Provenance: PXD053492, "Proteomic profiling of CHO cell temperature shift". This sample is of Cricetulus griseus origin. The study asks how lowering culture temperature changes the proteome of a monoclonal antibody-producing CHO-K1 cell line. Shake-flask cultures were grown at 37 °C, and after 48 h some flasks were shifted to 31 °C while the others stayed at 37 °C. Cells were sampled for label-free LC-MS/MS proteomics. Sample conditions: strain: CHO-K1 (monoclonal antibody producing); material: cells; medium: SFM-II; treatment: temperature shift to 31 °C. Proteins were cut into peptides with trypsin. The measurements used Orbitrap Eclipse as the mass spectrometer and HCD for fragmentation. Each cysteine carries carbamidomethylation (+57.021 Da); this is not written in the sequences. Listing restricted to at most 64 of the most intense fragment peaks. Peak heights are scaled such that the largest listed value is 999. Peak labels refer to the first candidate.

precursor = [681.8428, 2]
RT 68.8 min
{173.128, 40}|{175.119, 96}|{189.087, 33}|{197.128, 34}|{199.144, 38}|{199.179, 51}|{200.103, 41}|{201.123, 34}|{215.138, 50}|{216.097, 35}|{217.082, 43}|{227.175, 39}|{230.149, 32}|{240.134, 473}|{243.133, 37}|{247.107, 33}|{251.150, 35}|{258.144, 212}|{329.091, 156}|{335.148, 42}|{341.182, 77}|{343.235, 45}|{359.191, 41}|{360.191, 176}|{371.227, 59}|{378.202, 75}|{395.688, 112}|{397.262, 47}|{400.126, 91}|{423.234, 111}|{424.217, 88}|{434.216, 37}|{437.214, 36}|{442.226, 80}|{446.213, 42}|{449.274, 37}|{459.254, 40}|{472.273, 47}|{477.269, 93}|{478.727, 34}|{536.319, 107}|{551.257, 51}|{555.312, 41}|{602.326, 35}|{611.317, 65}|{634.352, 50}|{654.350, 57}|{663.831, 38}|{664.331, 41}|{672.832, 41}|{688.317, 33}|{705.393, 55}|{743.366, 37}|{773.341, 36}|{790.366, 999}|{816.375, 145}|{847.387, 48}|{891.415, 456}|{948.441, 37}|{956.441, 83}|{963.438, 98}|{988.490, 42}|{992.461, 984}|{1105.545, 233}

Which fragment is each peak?
  790.366 y6+
  992.461 y8+
  240.134 b3-H2O+
  891.415 y7+
  1105.545 y9+
  258.144 b3+
  395.688 y6++
  175.119 y1+
  371.227 b4+
  199.179 internal-II-CO
  215.138 internal-IT
  472.273 b5+
  343.235 a4+
  335.148 y2+
  446.213 y7++
  555.312 b6-H2O+
  173.128 internal-SI-CO
  227.175 internal-II
  199.144 internal-VV
  434.216 y3+
  773.341 y6-NH3+
  201.123 internal-SI
  197.128 internal-IT-H2O
  230.149 a3+

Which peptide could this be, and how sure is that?
GSIITTPCVVCR - 99%